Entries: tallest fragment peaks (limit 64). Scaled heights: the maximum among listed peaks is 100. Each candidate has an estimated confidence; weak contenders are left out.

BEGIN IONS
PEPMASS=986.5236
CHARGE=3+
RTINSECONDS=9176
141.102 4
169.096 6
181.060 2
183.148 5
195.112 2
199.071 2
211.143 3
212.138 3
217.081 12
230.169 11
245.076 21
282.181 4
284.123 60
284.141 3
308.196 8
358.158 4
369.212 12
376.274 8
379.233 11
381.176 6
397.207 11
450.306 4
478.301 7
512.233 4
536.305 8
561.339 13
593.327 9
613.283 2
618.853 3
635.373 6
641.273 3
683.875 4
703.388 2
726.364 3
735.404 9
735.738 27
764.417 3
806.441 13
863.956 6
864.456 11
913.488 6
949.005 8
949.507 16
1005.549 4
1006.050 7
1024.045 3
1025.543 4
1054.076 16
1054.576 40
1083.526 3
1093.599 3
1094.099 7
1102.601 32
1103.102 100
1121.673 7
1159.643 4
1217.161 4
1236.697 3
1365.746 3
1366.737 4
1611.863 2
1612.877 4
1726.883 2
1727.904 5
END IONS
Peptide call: DELPADLPPLAVDFVEDK(+229.16)EVC(+57.02)K(+229.16) (confident)
Molecular formula: C127[13C]8H215N27[15N]2O42S | Calculated mass: 2956.5509 Da | Mass error: -0.7 ppm | Matched intensity: 56% | Bonds covered: 17 of 21 | Taxon: Felis catus | Order not shown by the fragments: D1-E2, P4-D6, F14-V15
Fragment ions: a2 at 217.08 | cleaved tag at 230.17 | b2 at 245.08 | int(LPA) at 282.18 | int(PAD) at 284.12 | int(LPP) at 308.20 | b3 at 358.16 | y1 at 376.27 | int(PPLA) at 379.23 | int(LPAD) at 397.21 | int(PPLAV) at 478.30 | y2 at 536.31 | y5 2+ at 561.34 | int(PPLAVD) at 593.33 | a6 at 613.28 | y6 2+ at 618.85 | y3 at 635.37 | b6 at 641.27 | y4 at 764.42 | y9 2+ at 806.44 | y10 2+ at 863.96 | y10 2+ iso1 at 864.46 | y11 2+ at 913.49 | y12 2+ at 949.01 | y12 2+ iso1 at 949.51 | y13 2+ at 1005.55 | y13 2+ iso1 at 1006.05 | y14 2+ at 1054.08 | y15-H2O 2+ at 1093.60 | y15-H2O 2+ iso1 at 1094.10 | y15 2+ at 1102.60 | y5 at 1121.67 | y6 at 1236.70 | y7 at 1365.75 | y9 at 1611.86 | y9 iso1 at 1612.88

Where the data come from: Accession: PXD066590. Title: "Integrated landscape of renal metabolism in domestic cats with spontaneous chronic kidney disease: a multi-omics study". The material is from Felis catus. Conditions of this sample: material: kidney cortex. Proteins were proteolysed with trypsin. The instrument was Orbitrap Fusion Lumos.